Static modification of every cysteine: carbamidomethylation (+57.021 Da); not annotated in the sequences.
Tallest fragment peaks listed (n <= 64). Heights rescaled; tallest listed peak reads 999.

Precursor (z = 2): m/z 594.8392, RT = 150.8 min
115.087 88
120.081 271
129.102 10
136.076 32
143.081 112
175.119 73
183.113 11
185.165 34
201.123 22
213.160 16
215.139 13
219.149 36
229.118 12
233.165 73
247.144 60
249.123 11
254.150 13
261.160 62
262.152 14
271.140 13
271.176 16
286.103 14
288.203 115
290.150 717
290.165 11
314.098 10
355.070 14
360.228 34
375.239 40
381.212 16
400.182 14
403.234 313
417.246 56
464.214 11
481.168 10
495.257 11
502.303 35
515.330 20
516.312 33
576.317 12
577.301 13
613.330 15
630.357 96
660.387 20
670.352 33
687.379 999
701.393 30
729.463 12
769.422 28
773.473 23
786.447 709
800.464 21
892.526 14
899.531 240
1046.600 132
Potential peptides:
  (carb)-VFLVGNVEIR: 0.90
Modifications: carbamylation on the N-terminus
Calculated mass: 1187.6663 Da
Error: -2.0 ppm
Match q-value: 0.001
Precursor neutral mass: 1187.664 Da
Fragment ions:
y6 687.379
b2 290.150
y7 786.447
b3 403.234
imm. F 120.081
y8 899.531
y9 1046.600
y2 288.203
b1 143.081
y5 630.357
a1 115.087
y1 175.119
internal-FL-CO 233.165
internal-FL 261.160
y3 417.246
a3 375.239
b4 502.303
internal-LV-CO 185.165
internal-FLV 360.228
y6-NH3 670.352
y4 516.312
y7-NH3 769.422
internal-VE-CO 201.123
y2-NH3 271.176
internal-LV 213.160
y5-NH3 613.330
internal-GNVE 400.182
a2 262.152
internal-VGN 271.140
internal-VE 229.118

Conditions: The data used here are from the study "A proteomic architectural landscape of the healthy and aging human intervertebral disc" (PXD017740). Organism(s): Homo sapiens. Sample details: material: intervertebral disc; extract: 4M guanidine hydrochloride extract, tryptic peptides; fraction: high pH reversed-phase fraction 2. Proteolysis was carried out with trypsin. Data were collected with HCD fragmentation on Orbitrap Fusion Lumos.